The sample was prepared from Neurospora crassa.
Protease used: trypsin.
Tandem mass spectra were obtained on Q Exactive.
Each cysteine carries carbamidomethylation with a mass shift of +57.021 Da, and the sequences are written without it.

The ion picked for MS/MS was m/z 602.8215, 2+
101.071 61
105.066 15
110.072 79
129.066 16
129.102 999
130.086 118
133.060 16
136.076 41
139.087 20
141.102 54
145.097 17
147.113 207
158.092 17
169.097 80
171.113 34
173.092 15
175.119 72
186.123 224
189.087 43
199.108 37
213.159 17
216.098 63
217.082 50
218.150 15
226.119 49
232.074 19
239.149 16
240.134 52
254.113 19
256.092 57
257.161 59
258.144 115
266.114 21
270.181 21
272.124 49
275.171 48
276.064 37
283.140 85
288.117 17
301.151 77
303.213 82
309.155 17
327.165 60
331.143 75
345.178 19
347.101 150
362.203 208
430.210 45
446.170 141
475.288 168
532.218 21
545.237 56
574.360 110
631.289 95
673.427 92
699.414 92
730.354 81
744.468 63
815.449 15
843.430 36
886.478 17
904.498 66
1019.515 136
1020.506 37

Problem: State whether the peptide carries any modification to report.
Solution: No, none to report.

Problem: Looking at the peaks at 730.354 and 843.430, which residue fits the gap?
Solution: With a residue mass of 113.084, leucine or isoleucine (L/I) matches the gap of 113.076.

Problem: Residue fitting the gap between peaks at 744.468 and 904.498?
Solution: With a residue mass of 160.031, cysteine (C) with carbamidomethylation matches the gap of 160.030.

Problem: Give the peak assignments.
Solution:
147.113  y1
275.171  y2
362.203  y3
475.288  y4
574.360  y5
673.427  y6
744.468  y7
904.498  y8
1019.515  y9
186.123  b2
301.151  b3
532.218  b5
631.289  b6
730.354  b7
843.430  b8
129.102  y1-18
130.086  y1-17
257.161  y2-18
258.144  y2-17
345.178  y3-17
886.478  y8-18
169.097  b2-17
283.140  b3-18
815.449  a8
171.113  AV internal
213.159  VL internal
216.098  SQ internal
232.074  CA internal
270.181  AVV internal
276.064  DC internal
331.143  CAV internal
347.101  DCA internal
430.210  CAVV internal
446.170  DCAV internal
101.071  immonium Q

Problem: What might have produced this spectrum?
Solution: GKDCAVVLSQK
Chance of being right: 0.99

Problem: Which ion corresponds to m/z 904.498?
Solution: Assignment for m/z 904.498: y8, i.e. the last 8 residues (CAVVLSQK), charge 1+.

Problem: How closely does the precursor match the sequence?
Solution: From the calculated m/z, 602.8214, an error of +0.2 ppm follows.

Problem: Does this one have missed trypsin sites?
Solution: The enzyme failed to cut after K2, giving a count of 1.

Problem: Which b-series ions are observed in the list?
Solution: b2, b3, b5, b6, b7 and b8.